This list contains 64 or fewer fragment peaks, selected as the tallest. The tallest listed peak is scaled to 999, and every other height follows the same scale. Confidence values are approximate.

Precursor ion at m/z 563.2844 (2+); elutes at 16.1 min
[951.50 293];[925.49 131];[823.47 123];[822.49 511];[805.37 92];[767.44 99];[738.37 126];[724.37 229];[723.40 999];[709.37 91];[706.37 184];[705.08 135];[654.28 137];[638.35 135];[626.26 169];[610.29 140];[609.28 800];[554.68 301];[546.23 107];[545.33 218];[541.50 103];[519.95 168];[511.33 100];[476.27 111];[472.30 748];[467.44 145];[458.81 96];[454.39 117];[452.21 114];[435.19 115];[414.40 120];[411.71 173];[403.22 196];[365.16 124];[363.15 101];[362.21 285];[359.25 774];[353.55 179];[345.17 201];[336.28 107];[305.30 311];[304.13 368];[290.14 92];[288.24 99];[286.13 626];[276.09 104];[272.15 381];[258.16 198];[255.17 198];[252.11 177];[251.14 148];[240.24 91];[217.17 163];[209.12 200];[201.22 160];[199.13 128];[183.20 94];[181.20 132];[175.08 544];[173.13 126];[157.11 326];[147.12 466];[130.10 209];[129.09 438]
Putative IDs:
* SSEVNHLSPR [0.99]
Mods: none; Elemental formula: C46H76N16O17; Monoisotopic mass: 1124.5574 Da; Protein's organism: Homo sapiens; Precursor neutral mass: 1124.554 Da; Order not fixed by the main ion series: S2-E3, P9-R10
Peak labels: 723.40 is y6, 609.28 is y5, 359.25 is y3, 472.30 is y4, 286.13 is b3-H2O, 175.08 is b2 or y1, 822.49 is y7, 147.12 is a2, 272.15 is y2, 304.13 is b3, 157.11 is b2-H2O or y1-H2O, 554.68 is precursor-H2O(2+), 951.50 is y8 or b9, 362.21 is y6(2+), 724.37 is y6 iso1, 255.17 is y2-NH3, 403.22 is b4, 706.37 is y6-NH3, 411.71 is y7(2+), 519.95 is y9(2+), 610.29 is y5 iso1, 654.28 is b6, 823.47 is y7 iso1, 476.27 is y8(2+) or b9(2+), 276.09 is a3, 767.44 is b7

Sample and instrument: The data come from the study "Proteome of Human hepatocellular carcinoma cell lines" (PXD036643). Derived from Homo sapiens. Proteomic profiling of nine commonly used hepatocellular carcinoma cell lines, with each cell line's digest fractionated by high-pH reversed-phase chromatography into six fractions and analysed by data-dependent LC-MS/MS. The aim is a proteome overview of the cell lines and a spectral library for DIA quantification. The runs here are the six fractions of one replicate of the HCCLM3 cell line. Recorded for this sample: run type: fraction series; strain: HCCLM3; material: cultured cells; health: hepatocellular carcinoma; medium: DMEM with 10% fetal bovine serum; extract: whole-cell lysate tryptic peptides, high-pH reversed-phase fractionated; fraction: 1. Proteins were cut into peptides with trypsin. For these measurements the instrument was Q Exactive HF and fragmentation was done by HCD. Low-resolution MS/MS; allow 0.5 m/z on fragment masses.